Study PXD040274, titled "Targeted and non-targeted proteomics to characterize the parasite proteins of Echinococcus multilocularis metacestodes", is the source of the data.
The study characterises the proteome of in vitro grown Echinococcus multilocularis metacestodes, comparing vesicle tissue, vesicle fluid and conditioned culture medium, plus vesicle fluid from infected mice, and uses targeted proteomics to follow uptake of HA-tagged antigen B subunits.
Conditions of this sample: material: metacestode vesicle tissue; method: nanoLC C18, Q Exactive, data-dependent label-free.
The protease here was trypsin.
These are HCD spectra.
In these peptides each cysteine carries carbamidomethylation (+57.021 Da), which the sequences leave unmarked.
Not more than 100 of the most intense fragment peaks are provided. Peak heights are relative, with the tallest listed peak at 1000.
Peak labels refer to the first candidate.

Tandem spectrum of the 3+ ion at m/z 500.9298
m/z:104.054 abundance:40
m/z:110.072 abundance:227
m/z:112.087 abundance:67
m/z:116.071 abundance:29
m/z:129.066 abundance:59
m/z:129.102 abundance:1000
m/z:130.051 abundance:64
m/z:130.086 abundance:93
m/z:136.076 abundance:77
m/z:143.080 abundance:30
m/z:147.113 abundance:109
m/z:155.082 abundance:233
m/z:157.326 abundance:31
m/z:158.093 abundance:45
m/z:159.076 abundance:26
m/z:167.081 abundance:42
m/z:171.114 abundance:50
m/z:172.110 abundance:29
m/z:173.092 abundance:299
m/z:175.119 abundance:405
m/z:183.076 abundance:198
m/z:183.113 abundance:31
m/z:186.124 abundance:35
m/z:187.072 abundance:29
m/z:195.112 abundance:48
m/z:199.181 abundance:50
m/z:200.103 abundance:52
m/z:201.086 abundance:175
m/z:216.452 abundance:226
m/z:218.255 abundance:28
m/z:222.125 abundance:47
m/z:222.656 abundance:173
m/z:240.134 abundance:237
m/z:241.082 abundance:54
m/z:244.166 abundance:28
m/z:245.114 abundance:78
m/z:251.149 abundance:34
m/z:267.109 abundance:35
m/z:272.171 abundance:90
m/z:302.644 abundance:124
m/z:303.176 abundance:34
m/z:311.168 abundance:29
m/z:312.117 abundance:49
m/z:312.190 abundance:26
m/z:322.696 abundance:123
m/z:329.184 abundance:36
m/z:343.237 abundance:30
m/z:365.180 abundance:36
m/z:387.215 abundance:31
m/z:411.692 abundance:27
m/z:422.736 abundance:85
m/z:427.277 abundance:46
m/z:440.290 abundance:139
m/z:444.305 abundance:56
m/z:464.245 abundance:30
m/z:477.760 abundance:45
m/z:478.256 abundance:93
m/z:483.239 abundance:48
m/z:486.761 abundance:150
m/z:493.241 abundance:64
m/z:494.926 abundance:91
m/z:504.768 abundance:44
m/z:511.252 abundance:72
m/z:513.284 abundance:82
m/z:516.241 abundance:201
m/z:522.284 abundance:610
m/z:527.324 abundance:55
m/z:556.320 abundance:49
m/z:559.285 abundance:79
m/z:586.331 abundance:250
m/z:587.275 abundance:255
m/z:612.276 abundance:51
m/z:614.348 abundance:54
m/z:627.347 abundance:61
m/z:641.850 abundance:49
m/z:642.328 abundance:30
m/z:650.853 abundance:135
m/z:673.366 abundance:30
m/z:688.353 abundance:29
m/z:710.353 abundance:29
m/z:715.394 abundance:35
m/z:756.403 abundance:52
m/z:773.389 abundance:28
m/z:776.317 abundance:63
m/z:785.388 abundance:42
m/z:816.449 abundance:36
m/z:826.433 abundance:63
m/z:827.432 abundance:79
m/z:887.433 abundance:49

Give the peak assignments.
immonium R-NH3 at 112.087, y(1)-NH3 at 158.093, a(2) at 173.092, y(1) at 175.119, b(2)-H2O at 183.076, internal-AQ at 200.103, b(2) at 201.086, y(3)++ at 222.656, b(3)-H2O at 312.117, y(5)++ at 322.696, internal-AEK at 329.184, y(6)++ at 387.215, y(7)++ at 422.736, y(3)-NH3 at 427.277, y(3) at 444.305, y(8)-H2O++ at 477.760, y(8)-NH3++ at 478.256, y(8)++ at 486.761, parent-H2O+++ at 494.926, b(5)-H2O at 511.252, y(9)-H2O++ at 513.284, y(9)++ at 522.284, y(4)-NH3 at 556.320, y(10)++ at 586.331, y(11)-H2O++ at 641.850, y(11)++ at 650.853, b(7)-H2O at 710.353, y(6)-NH3 at 756.403, y(7)-NH3 at 827.432

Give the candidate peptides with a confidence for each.
- EAEKAQAEAELRR [0.99]

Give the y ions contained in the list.
y1, y3, y5, y6, y7, y8, y9, y10 and y11.

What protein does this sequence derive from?
Antigen II/3 (elp, Q05768), residues 434 to 446; it is shared, with other genes numbering 3.

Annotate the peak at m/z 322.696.
The peak at m/z 322.696 is y(5)++: the last 5 residues (AELRR), charge 2+.

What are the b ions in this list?
b2.